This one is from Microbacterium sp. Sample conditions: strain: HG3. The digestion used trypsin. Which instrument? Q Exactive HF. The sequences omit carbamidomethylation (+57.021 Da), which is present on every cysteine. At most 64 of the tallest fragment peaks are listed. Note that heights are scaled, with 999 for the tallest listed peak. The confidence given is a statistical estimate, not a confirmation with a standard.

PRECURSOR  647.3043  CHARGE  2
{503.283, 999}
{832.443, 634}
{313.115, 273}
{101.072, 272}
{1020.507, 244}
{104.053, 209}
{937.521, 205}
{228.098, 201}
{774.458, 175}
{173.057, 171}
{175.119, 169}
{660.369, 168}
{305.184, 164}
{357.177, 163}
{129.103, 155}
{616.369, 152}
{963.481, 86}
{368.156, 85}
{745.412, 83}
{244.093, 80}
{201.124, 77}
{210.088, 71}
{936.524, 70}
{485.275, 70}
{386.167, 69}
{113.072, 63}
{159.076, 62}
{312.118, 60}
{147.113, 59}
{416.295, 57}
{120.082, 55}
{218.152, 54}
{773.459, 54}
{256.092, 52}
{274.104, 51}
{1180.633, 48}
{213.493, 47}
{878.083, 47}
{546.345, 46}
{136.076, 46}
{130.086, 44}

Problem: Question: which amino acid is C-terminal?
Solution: Residue: lysine (K).

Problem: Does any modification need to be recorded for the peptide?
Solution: No, there is none to report.

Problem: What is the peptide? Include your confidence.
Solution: DGTGMSEIPTSAK
Estimated probability: 99%
Other candidates: none

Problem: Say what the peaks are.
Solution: 104.053: immonium M; 129.103: y1-H2O; 130.086: y1-NH3; 147.113: y1; 159.076: internal-GT; 173.057: b2; 201.124: y2-NH3; 218.152: y2; 256.092: b3-H2O; 274.104: b3; 305.184: y3; 313.115: b4-H2O; 357.177: internal-PTSA; 485.275: y5-H2O; 503.283: y5; 616.369: y6; 745.412: y7; 832.443: y8; 963.481: y9; 1020.507: y10

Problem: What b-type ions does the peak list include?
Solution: b2 and b3.

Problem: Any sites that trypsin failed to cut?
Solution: No missed cleavages.

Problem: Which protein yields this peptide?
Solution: FHA domain-containing protein (F6W70_12145, A0AAD3X150, Microbacterium maritypicum), residues 155 to 167; the same sequence is also encoded elsewhere (other genes: 1).

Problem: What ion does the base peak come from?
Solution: m/z 503.283 represents y5, namely the last 5 residues (PTSAK), charge 1+.